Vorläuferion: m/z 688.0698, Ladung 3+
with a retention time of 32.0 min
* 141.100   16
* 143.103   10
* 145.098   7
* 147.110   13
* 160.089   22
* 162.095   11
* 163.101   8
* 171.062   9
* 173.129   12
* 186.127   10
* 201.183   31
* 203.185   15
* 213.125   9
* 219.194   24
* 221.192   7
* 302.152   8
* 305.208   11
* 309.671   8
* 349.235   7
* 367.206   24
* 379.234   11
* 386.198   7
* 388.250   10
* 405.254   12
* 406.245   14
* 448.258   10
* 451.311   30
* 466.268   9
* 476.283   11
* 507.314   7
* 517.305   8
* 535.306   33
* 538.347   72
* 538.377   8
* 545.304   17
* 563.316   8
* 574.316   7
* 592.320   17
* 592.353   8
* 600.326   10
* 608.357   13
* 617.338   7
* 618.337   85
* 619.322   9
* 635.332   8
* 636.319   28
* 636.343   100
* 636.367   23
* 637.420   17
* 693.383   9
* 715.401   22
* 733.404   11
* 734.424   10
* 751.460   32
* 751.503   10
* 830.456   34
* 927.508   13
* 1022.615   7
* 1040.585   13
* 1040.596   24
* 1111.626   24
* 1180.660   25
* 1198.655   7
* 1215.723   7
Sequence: [+304.2054]-TETPPPLASLNVSK[+304.2054]
Conf.: almost certain, 99%
Modifications: an iTRAQ 8-plex tag on the N-terminus and an iTRAQ 8-plex tag on K14
Elemental formula: C78[13C]14H156N22[15N]2O28
Calculated mass: 2061.1931 Da
Error: -2.7 ppm
Matched intensity: 55%
Cleavages seen: 12 of 13
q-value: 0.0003
From protein: Protein LSM12 (Lsm12, Q9D0R8)
Position in protein: 73-86
Protein's organism: Mus musculus
Neutral mass: 2061.188 Da
Residues the ladder does not order: T1-E2
Labelled peaks: 379.234 -> internal PPLA; 451.311 -> y1; 466.268 -> internal PPLAS; 476.283 -> internal PPPLA; 507.314 -> a2; 535.306 -> b2; 538.347 -> y2; 563.316 -> internal PPPLAS; 608.357 -> a3; 618.337 -> b3-H2O; 636.343 -> b3; 637.420 -> y3; 715.401 -> b4-H2O; 733.404 -> b4; 734.424 -> y4-NH3; 751.460 -> y4; 830.456 -> b5; 927.508 -> b6; 1022.615 -> y7; 1040.596 -> b7; 1111.626 -> b8; 1180.660 -> b9-H2O; 1198.655 -> b9; 1215.723 -> y9-NH3

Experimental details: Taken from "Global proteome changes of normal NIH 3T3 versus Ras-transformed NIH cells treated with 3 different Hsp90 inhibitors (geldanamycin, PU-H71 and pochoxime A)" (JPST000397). The sample was taken from Mus musculus. Sample conditions: material: cultured fibroblast cells; time: 24 h treatment; medium: DMEM with 10% fetal bovine serum; mixed in run: normal NIH-3T3 and Ras-transformed NIH-3T3 cells treated with vehicle (DMSO), geldanamycin, PU-H71 or pochoxime A. The protease here was trypsin. Data were collected on TripleTOF 5600.